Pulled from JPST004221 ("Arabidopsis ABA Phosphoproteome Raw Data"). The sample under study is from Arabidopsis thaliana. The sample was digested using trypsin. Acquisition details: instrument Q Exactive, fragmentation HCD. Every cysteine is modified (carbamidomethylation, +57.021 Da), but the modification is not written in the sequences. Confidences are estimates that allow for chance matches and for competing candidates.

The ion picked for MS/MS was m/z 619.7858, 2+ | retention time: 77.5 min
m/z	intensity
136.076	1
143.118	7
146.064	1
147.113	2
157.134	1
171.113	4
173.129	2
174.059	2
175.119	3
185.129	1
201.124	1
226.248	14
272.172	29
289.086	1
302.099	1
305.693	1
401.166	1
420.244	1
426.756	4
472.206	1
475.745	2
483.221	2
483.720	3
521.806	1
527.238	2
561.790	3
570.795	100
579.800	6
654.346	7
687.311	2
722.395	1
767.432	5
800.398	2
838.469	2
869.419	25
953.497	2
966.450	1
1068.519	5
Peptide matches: {"[Acetyl]-MDLERLS[Phospho]PR": "confident, 99%"}
Modified residues: acetylation on the N-terminus and phosphorylation on S7 | Molecular formula: C48H84N15O19PS | Monoisotopic mass: 1237.5526 Da | Precursor error: +3.6 ppm | Bond coverage: 6 of 8 | Observed mass: 1237.557 Da | Stretches of unproven order: L3-R5
Labelled peaks:
146.064,a1+
174.059,b1+
175.119,y1+
272.172,y2+
289.086,b2+
305.693,y5-H3PO4++
426.756,y7-H3PO4++
475.745,y7++
570.795,p-H3PO4++
687.311,b5+
800.398,b6+
869.419,b7-H3PO4+